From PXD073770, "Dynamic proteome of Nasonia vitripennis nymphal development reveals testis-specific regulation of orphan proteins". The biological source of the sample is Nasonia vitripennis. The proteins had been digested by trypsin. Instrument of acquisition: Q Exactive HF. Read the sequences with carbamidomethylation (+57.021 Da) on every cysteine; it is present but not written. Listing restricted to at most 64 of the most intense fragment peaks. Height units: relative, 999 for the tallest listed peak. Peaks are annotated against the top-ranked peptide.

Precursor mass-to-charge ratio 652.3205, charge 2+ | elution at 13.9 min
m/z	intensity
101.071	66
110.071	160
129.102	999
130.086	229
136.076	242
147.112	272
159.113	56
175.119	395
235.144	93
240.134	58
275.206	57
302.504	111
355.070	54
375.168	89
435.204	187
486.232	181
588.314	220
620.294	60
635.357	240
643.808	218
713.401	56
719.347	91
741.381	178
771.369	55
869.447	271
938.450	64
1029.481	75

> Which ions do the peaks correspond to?
imm(Q) 101.071, y1-H2O 129.102, y1-NH3 130.086, y1 147.112, y3 435.204, b4 486.232, p-NH3^2 643.808, y6 719.347, b7 741.381, b8 869.447, b9 1029.481

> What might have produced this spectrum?
VRDDVGVQCQK
Match probability: 90%
Next best: none found

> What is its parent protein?
DNA replication licensing factor MCM6 (A0A7M7GD68), residues 13 to 23.

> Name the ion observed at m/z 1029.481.
m/z 1029.481, ion b9, the first 9 residues (VRDDVGVQC), charge 1+.

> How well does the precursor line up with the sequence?
The mass error is -6.6 ppm, as the calculated m/z is 652.3248.